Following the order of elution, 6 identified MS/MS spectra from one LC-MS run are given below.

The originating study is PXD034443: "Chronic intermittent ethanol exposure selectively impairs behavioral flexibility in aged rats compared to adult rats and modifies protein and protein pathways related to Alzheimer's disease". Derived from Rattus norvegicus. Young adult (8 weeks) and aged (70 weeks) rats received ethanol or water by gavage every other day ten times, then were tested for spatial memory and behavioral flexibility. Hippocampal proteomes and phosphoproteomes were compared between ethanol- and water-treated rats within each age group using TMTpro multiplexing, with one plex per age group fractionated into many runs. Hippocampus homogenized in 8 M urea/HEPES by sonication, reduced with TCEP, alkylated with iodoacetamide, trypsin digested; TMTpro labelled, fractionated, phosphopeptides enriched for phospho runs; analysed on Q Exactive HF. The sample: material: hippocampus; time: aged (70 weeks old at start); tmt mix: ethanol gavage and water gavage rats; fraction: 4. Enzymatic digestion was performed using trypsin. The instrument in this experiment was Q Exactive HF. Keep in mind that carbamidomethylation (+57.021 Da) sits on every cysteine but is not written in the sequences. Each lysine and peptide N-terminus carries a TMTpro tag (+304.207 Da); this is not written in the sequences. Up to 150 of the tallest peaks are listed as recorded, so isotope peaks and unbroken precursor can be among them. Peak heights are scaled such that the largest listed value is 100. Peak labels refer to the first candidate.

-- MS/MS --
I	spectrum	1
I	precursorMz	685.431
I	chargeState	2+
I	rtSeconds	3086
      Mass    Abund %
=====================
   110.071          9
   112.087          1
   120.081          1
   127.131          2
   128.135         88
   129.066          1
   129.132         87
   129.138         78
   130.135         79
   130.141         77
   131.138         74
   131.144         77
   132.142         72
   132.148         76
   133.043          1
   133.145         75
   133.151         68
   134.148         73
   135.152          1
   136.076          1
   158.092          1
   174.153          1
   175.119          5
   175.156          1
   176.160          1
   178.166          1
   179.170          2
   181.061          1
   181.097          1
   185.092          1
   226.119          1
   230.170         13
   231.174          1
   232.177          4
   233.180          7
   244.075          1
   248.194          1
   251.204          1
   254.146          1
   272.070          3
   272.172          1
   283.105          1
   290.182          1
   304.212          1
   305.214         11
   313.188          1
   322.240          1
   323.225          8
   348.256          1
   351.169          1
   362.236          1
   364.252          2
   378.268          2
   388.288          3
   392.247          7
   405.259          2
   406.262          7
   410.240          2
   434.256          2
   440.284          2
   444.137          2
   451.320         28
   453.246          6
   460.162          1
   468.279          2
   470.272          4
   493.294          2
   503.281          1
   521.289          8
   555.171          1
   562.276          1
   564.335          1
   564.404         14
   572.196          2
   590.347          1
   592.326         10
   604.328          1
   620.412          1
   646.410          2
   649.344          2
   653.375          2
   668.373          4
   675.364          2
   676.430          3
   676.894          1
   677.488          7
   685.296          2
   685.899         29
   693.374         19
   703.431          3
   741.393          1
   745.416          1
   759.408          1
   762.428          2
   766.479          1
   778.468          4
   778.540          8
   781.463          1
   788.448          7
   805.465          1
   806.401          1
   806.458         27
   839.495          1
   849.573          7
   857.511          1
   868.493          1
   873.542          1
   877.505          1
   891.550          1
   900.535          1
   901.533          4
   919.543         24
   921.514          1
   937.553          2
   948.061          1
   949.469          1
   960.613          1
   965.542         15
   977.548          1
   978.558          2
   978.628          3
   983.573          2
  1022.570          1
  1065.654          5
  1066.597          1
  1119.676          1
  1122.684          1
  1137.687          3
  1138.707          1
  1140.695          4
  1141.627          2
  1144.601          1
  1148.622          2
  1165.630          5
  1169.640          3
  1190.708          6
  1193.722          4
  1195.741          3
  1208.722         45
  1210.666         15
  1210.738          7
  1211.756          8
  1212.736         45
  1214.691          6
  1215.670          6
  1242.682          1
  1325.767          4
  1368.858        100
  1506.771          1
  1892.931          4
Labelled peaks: 451.320 -> y1 | 564.404 -> y2 | 677.488 -> y3 | 778.540 -> y4 | 849.573 -> y5 | 392.247 -> b1 | 521.289 -> b2 | 592.326 -> b3 | 693.374 -> b4 | 806.458 -> b5 | 919.543 -> b6 | 960.613 -> y6-H2O | 503.281 -> b2-H2O | 675.364 -> b4-H2O | 788.448 -> b5-H2O | 901.533 -> b6-H2O | 364.252 -> a1 | 493.294 -> a2 | 564.335 -> a3 | 778.468 -> a5 | 891.550 -> a6 | 676.430 -> precursor-H2O^2 | 305.214 -> intact tag | 127.131 -> reporter | 128.135 -> reporter | 129.132 -> reporter | 129.138 -> reporter | 130.135 -> reporter | 130.141 -> reporter | 131.138 -> reporter | 131.144 -> reporter | 132.142 -> reporter | 132.148 -> reporter | 133.145 -> reporter | 133.151 -> reporter | 134.148 -> reporter | 135.152 -> reporter
ID: SEATLIK [very strong, 99%]
Bond coverage: 6 of 6
Source protein: Disabled homolog 1 (Dab1, Q8CJH2)
Neutral mass: 1368.847 Da
Another precursor seems to contribute: TPSLPTPPTR (2+), giving 175.119 -> y1 | 470.272 -> y4 | 590.347 -> b3 | 668.373 -> y6 | 703.431 -> b4 | 868.493 -> y8 | 965.542 -> y9

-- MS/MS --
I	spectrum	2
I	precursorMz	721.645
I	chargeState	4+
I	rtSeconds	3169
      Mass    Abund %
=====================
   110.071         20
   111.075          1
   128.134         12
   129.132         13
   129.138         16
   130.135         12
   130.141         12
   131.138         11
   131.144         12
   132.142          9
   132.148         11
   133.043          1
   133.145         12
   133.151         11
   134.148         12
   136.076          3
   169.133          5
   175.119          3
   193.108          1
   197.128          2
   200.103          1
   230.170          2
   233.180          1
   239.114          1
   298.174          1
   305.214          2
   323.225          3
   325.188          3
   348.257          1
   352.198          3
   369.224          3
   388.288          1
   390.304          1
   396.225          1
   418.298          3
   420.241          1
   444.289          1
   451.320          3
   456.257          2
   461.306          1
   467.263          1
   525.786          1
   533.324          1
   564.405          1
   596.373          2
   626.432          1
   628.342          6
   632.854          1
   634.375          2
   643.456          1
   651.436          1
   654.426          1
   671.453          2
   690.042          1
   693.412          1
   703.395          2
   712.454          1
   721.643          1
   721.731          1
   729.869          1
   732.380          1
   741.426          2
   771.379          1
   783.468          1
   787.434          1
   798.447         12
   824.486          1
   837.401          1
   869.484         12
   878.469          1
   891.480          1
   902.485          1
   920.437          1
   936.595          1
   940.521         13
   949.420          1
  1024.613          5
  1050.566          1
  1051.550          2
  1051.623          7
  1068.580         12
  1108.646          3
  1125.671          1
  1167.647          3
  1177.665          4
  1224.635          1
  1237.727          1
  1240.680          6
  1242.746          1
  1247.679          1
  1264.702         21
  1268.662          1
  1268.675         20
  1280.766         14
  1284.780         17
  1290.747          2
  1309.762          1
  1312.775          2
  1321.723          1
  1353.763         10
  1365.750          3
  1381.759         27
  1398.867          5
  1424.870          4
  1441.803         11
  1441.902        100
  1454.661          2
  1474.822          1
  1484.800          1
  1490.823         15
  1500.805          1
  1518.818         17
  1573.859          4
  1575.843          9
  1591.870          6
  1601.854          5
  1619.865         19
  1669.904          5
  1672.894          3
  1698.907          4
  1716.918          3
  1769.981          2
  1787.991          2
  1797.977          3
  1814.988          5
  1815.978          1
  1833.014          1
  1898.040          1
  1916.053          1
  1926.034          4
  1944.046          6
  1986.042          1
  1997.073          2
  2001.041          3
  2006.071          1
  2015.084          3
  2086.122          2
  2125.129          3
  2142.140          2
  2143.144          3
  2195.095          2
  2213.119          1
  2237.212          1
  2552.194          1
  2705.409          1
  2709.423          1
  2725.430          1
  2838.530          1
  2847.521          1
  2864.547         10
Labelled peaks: 175.119 -> y1 | 369.224 -> y3 | 456.257 -> y4 | 628.342 -> y6 | 741.426 -> y7 | 798.447 -> y8 | 869.484 -> y9 | 940.521 -> y10 | 1068.580 -> y11 | 1167.647 -> y12 | 1264.702 -> y13 | 632.854 -> y13^2 | 1365.750 -> y14 | 2213.119 -> y22 | 671.453 -> b3 | 936.595 -> b6 | 1051.623 -> b7 | 1108.646 -> b8 | 1268.675 -> b9 | 1381.759 -> b10 | 1518.818 -> b11 | 1619.865 -> b12 | 1716.918 -> b13 | 1944.046 -> b15 | 2015.084 -> b16 | 2086.122 -> b17 | 2143.144 -> b18 | 352.198 -> y3-NH3 | 1050.566 -> y11-H2O | 1051.550 -> y11-NH3 | 525.786 -> y11-H2O^2 | 1247.679 -> y13-NH3 | 1484.800 -> y15-H2O | 2195.095 -> y22-H2O | 654.426 -> b3-NH3 | 1500.805 -> b11-H2O | 1601.854 -> b12-H2O | 1698.907 -> b13-H2O | 1797.977 -> b14-H2O | 1926.034 -> b15-H2O | 1997.073 -> b16-H2O | 2125.129 -> b18-H2O | 643.456 -> a3 | 1240.680 -> a9 | 1353.763 -> a10 | 1490.823 -> a11 | 1591.870 -> a12 | 1916.053 -> a15 | 721.643 -> precursor^4 | 169.133 -> int(PV-CO) | 197.128 -> int(PV) | 200.103 -> int(QA) | 239.114 -> int(HT) | 298.174 -> int(TPV) | 325.188 -> int(PVQ) | 396.225 -> int(PVQA) | 467.263 -> int(PVQAA) | 110.071 -> imm H | 133.043 -> imm C(cam) | 305.214 -> intact tag | 128.134 -> reporter | 129.132 -> reporter | 129.138 -> reporter | 130.135 -> reporter | 130.141 -> reporter | 131.138 -> reporter | 131.144 -> reporter | 132.142 -> reporter | 132.148 -> reporter | 133.145 -> reporter | 133.151 -> reporter | 134.148 -> reporter | 111.075 -> imm H+i
ID: RPIPPADGCLHTPVQAAGLATSPPR [very strong, 99%]
Bond coverage: 18 of 24
Source protein: Phosphatidylinositol 4,5-bisphosphate 5-phosphatase A (Inpp5j, Q9JMC1)
Neutral mass: 2882.551 Da

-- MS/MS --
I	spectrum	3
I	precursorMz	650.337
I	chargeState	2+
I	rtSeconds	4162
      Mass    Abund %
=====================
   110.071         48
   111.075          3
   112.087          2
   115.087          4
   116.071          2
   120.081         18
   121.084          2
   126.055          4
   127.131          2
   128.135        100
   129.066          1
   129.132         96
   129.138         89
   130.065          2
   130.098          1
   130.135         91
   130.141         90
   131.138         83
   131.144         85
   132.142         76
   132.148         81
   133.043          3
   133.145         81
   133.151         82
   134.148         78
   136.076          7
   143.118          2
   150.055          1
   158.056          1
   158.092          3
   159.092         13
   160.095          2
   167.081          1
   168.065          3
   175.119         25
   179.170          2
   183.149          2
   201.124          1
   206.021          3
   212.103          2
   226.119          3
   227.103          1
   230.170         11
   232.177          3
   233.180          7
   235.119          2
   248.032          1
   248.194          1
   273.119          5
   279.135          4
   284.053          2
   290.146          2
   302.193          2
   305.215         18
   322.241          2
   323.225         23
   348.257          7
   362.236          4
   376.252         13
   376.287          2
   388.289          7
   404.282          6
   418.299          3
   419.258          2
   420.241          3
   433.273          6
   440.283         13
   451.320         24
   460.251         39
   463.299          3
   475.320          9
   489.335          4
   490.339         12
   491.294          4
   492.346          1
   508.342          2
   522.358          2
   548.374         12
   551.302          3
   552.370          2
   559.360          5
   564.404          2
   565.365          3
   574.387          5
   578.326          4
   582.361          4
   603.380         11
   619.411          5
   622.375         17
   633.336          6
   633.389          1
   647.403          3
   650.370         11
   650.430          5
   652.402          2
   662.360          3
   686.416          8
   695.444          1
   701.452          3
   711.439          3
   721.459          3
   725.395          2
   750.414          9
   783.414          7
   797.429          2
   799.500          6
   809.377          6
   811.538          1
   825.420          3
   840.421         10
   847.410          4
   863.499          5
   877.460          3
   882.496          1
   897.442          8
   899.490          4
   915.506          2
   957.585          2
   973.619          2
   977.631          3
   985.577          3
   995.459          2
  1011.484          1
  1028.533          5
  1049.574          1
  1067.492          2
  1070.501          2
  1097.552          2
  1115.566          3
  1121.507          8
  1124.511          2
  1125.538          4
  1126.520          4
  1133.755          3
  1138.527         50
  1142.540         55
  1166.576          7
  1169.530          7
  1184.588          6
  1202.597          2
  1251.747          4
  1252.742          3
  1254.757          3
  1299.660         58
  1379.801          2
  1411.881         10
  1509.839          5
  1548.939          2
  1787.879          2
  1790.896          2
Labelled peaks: 175.119 -> y1 | 290.146 -> y2 | 460.251 -> y4 | 809.377 -> y7 | 491.294 -> b1 | 578.326 -> b2 | 725.395 -> b3 | 840.421 -> b4 | 897.442 -> b5 | 158.092 -> y1-NH3 | 273.119 -> y2-NH3 | 279.135 -> y5-H2O^2 | 463.299 -> a1 | 1299.660 -> precursor | 112.087 -> imm R-NH3 | 120.081 -> imm F | 159.092 -> imm W | 305.215 -> intact tag | 127.131 -> reporter | 128.135 -> reporter | 129.132 -> reporter | 129.138 -> reporter | 130.135 -> reporter | 130.141 -> reporter | 131.138 -> reporter | 131.144 -> reporter | 132.142 -> reporter | 132.148 -> reporter | 133.145 -> reporter | 133.151 -> reporter | 134.148 -> reporter | 121.084 -> imm F+i | 160.095 -> imm W+i
ID: WSFDGIDR [strong, 95%]
Bond coverage: 7 of 7
Source protein: small monomeric GTPase (Rab40c, Q6Y2E6)
Neutral mass: 1298.659 Da

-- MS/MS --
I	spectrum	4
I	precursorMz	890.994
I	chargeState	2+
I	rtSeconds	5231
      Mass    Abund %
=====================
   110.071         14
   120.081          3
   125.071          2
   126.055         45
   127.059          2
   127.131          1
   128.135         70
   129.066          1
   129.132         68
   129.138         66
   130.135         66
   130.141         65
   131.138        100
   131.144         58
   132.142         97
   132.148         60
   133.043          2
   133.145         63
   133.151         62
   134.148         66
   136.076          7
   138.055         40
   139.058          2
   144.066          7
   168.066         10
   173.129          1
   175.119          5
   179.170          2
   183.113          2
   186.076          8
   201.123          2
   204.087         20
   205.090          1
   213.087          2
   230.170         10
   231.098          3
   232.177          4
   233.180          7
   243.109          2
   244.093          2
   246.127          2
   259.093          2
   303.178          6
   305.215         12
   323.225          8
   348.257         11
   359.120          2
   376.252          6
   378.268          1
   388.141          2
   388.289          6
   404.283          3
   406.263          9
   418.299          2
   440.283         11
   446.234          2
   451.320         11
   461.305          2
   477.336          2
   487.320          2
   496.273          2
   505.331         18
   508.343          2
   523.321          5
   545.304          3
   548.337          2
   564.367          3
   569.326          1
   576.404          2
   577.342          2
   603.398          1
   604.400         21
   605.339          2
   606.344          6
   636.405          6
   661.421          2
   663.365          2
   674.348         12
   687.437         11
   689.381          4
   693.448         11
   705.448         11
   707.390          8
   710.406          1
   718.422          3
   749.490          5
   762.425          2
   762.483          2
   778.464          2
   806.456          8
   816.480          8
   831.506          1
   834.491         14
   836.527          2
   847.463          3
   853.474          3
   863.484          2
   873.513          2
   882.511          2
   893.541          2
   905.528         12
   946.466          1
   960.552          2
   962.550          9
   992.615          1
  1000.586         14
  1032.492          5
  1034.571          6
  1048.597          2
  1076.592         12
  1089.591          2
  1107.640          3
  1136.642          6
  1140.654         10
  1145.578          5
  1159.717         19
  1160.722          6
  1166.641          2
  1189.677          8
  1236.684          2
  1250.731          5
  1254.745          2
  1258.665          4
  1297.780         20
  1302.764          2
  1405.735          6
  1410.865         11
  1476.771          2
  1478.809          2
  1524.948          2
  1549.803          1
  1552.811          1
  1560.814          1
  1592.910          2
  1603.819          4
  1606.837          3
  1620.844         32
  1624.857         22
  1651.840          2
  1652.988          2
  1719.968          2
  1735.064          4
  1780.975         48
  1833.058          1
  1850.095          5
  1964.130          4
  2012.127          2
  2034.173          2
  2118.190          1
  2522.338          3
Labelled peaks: 175.119 -> y1 | 303.178 -> y2 | 545.304 -> y4 | 674.348 -> y5 | 1032.492 -> y9 | 1145.578 -> y10 | 1258.665 -> y11 | 1405.735 -> y12 | 376.252 -> b1 | 523.321 -> b2 | 636.405 -> b3 | 749.490 -> b4 | 836.527 -> b5 | 893.541 -> b6 | 992.615 -> b7 | 1107.640 -> b8 | 1236.684 -> b9 | 1478.809 -> b11 | 348.257 -> a1 | 1780.975 -> precursor | 120.081 -> imm F | 305.215 -> intact tag | 127.131 -> reporter | 128.135 -> reporter | 129.132 -> reporter | 129.138 -> reporter | 130.135 -> reporter | 130.141 -> reporter | 131.138 -> reporter | 131.144 -> reporter | 132.142 -> reporter | 132.148 -> reporter | 133.145 -> reporter | 133.151 -> reporter | 134.148 -> reporter
ID: AFLLSGVDELEQR [strong, 90%]
Bond coverage: 11 of 12
Neutral mass: 1779.973 Da

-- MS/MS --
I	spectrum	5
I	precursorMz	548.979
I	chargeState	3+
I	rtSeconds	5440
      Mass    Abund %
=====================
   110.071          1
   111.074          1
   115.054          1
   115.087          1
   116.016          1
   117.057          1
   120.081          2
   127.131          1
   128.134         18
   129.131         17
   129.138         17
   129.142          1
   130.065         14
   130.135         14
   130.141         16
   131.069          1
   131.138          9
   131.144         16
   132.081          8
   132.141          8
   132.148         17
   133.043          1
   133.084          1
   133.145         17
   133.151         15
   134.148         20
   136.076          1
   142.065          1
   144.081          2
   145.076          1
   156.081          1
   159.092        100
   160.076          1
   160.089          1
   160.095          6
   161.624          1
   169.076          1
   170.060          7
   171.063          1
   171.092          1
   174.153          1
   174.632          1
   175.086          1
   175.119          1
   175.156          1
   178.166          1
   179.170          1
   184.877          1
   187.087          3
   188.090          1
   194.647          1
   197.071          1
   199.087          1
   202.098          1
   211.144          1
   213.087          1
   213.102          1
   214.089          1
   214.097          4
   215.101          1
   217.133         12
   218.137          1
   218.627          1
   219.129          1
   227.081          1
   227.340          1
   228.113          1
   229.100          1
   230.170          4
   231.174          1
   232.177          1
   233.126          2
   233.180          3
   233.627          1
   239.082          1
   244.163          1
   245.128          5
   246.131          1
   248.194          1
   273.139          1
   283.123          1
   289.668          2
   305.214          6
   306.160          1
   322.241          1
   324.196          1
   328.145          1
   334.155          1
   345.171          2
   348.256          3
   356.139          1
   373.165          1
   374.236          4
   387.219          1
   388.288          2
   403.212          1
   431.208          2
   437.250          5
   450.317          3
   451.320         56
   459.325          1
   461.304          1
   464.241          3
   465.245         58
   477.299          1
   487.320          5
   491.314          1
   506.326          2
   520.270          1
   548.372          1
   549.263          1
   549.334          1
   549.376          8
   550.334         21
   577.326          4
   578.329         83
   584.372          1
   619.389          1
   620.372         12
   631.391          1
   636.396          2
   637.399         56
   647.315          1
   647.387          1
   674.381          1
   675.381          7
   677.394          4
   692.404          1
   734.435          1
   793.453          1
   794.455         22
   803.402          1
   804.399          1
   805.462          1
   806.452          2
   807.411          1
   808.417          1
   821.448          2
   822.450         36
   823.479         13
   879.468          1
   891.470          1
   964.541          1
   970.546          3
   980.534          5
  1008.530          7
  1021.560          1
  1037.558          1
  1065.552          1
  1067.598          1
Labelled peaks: 451.320 -> y1 | 637.399 -> y2 | 823.479 -> y3 | 970.546 -> y4 | 1067.598 -> y5 | 465.245 -> b1 | 578.329 -> b2 | 675.381 -> b3 | 822.450 -> b4 | 1008.530 -> b5 | 619.389 -> y2-H2O | 620.372 -> y2-NH3 | 805.462 -> y3-H2O | 806.452 -> y3-NH3 | 437.250 -> a1 | 647.387 -> a3 | 794.455 -> a4 | 980.534 -> a5 | 211.144 -> int(IP) | 217.133 -> int(PF-CO) | 245.128 -> int(PF) | 306.160 -> int(FW-CO) | 334.155 -> int(FW) | 345.171 -> int(WW-CO) | 373.165 -> int(WW) | 431.208 -> int(PFW) | 120.081 -> imm F | 133.043 -> imm C(cam) | 159.092 -> imm W | 305.214 -> intact tag | 127.131 -> reporter | 128.134 -> reporter | 129.131 -> reporter | 129.138 -> reporter | 129.142 -> reporter | 130.135 -> reporter | 130.141 -> reporter | 131.138 -> reporter | 131.144 -> reporter | 132.141 -> reporter | 132.148 -> reporter | 133.145 -> reporter | 133.151 -> reporter | 134.148 -> reporter | 160.095 -> imm W+i | 218.137 -> int(PF-CO)+i | 246.131 -> int(PF)+i
ID: CIPFWWK [very strong, 99%]
Bond coverage: 6 of 6
Neutral mass: 1643.915 Da

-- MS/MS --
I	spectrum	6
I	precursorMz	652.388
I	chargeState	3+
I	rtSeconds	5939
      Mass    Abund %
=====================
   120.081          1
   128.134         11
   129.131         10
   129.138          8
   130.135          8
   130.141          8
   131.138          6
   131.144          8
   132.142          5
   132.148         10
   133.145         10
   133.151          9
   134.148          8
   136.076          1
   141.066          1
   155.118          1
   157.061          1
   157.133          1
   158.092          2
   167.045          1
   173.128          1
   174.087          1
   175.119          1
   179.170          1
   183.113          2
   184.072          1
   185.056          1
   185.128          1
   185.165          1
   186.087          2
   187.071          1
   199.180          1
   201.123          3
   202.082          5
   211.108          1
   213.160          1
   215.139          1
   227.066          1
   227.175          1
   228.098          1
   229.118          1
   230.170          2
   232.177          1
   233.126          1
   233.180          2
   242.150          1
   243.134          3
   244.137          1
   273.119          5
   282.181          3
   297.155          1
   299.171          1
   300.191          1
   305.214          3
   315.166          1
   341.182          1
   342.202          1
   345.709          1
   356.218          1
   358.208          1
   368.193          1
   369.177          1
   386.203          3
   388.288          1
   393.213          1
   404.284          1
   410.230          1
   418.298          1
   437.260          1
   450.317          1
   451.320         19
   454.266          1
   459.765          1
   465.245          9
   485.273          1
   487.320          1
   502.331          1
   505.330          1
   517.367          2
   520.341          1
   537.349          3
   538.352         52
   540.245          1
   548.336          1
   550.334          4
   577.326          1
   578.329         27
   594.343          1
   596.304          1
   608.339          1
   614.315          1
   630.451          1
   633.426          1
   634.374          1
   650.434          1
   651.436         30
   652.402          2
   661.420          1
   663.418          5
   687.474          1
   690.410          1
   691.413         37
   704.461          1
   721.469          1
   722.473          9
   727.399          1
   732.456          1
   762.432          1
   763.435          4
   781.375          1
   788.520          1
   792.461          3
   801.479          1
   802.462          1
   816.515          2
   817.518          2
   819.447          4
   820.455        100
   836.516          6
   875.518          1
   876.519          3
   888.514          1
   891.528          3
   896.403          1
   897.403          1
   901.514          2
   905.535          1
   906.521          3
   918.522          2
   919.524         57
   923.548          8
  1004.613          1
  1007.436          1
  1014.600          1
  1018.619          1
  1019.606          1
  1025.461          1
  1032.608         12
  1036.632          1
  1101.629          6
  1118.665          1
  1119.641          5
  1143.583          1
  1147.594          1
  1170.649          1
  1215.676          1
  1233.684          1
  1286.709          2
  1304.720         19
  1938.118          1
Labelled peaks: 451.320 -> y1 | 538.352 -> y2 | 722.473 -> y4 | 836.516 -> y5 | 923.548 -> y6 | 1036.632 -> y7 | 465.245 -> b1 | 578.329 -> b2 | 691.413 -> b3 | 820.455 -> b4 | 919.524 -> b5 | 1032.608 -> b6 | 1119.641 -> b7 | 1233.684 -> b8 | 1304.720 -> b9 | 520.341 -> y2-H2O | 633.426 -> y3-H2O | 704.461 -> y4-H2O | 905.535 -> y6-H2O | 906.521 -> y6-NH3 | 1018.619 -> y7-H2O | 1019.606 -> y7-NH3 | 1118.665 -> y8-NH3 | 901.514 -> b5-H2O | 1014.600 -> b6-H2O | 1101.629 -> b7-H2O | 1215.676 -> b8-H2O | 1286.709 -> b9-H2O | 550.334 -> a2 | 663.418 -> a3 | 792.461 -> a4 | 891.528 -> a5 | 1004.613 -> a6 | 157.133 -> int(AL-CO) | 158.092 -> int(NA-CO) | 173.128 -> int(LS-CO) | 174.087 -> int(SN-CO) | 183.113 -> int(LS-H2O) | 184.072 -> int(SN-H2O) | 185.128 -> int(AL) | 185.165 -> int(VL-CO) | 186.087 -> int(NA) | 199.180 -> int(II-CO) | 201.123 -> int(LS) | 202.082 -> int(SN) | 211.108 -> int(EV-H2O) | 213.160 -> int(VL) | 215.139 -> int(IE-CO) | 227.175 -> int(II) | 229.118 -> int(EV) | 243.134 -> int(IE) | 273.119 -> int(SNA) | 282.181 -> int(VLS-H2O) | 297.155 -> int(LSN-H2O) | 299.171 -> int(NAL) | 300.191 -> int(VLS) | 315.166 -> int(LSN) | 342.202 -> int(IEV) | 356.218 -> int(IIE) | 386.203 -> int(LSNA) | 305.214 -> intact tag | 128.134 -> reporter | 129.131 -> reporter | 129.138 -> reporter | 130.135 -> reporter | 130.141 -> reporter | 131.138 -> reporter | 131.144 -> reporter | 132.142 -> reporter | 132.148 -> reporter | 133.145 -> reporter | 133.151 -> reporter | 134.148 -> reporter | 244.137 -> int(IE)+i
ID: CIIEVLSNALSK [very strong, 99%]
Bond coverage: 11 of 11
Source protein: Secretogranin-1 (Chgb, O35314)
Neutral mass: 1954.142 Da